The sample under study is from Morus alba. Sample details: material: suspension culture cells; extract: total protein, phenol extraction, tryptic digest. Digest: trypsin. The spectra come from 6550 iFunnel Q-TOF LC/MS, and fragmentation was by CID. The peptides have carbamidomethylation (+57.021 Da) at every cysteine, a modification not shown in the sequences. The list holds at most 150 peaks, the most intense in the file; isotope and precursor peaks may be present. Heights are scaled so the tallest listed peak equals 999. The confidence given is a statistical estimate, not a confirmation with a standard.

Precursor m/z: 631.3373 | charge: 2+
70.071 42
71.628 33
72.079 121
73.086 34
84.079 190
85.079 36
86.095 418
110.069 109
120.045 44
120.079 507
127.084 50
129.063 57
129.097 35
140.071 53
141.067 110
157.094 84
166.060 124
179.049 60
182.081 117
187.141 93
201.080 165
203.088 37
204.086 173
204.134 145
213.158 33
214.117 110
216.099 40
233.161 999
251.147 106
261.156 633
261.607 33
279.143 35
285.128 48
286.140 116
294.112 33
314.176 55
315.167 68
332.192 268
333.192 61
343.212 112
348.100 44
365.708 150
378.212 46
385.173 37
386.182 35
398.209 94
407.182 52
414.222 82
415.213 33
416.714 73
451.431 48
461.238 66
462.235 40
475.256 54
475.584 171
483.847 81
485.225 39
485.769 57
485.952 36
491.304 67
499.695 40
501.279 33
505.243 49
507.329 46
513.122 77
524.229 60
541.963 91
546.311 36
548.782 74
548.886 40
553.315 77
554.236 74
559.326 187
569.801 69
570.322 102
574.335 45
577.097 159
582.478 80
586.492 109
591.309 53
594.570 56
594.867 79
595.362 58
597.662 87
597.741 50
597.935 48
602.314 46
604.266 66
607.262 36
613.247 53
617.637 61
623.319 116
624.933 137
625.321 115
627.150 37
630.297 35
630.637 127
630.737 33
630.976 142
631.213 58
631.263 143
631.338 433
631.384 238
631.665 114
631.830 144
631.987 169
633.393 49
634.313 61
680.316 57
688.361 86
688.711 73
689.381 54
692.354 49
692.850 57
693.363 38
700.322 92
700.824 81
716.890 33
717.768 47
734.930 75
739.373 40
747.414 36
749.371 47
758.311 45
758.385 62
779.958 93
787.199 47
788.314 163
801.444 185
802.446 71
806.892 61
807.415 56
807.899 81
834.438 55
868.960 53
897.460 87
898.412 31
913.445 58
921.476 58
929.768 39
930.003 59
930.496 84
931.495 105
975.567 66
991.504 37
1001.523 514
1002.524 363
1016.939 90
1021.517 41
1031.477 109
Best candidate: FIAELENLQGK
Confidence in the match: 90%
PTMs: none; Chemical formula: C57H92N14O18; Theoretical neutral mass: 1260.6714 Da; Matched intensity: 36%; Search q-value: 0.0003; Order taken from the database: F1-I2, N7-L8, G10-K11
Fragment assignments: y2 at 204.134, y5 at 559.326, y6 at 688.361, y7 at 801.444, y9 at 1001.523, b2 at 261.156, b3 at 332.192, b4 at 461.238, b8 at 930.496, y3-NH3 at 315.167, y8-NH3 at 913.445, a2 at 233.161, precursor^2+ at 631.338, Imm-K-NH3 at 84.079, Imm-L/I at 86.095, Imm-F at 120.079, y7 13C at 802.446, y9 13C at 1002.524